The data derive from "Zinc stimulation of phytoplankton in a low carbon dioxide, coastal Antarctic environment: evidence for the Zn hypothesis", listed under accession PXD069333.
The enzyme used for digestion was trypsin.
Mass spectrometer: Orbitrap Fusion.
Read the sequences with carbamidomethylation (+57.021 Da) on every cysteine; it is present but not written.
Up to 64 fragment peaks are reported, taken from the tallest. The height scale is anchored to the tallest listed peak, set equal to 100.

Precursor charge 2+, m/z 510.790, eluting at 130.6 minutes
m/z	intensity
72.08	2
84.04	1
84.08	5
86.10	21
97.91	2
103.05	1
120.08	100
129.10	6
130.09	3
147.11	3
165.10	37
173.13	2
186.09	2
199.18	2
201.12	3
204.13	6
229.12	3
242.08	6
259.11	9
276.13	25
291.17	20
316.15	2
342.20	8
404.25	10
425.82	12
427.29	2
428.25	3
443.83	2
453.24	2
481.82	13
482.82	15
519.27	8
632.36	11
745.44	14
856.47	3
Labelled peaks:
72.08  Imm-V
84.04  Imm-E-H2O
84.08  Imm-K-NH3
86.10  Imm-L/I
129.10  y1-H2O+
130.09  y1-NH3+
147.11  y1+
204.13  y2+
276.13  b2+
291.17  y3+
342.20  LVE internal
404.25  y4+
632.36  y6+
745.44  y7+
Best candidate: KM[+15.9949]LVELSGK
Estimated probability: 99%
Lower-ranked matches: -
PTMs: oxidation on M2
Chemical formula: C44H81N11O14S
Intensity explained: 37%
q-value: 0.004
Observed mass: 1019.565 Da
Order not fixed by the main ion series: K1-M2, V4-E5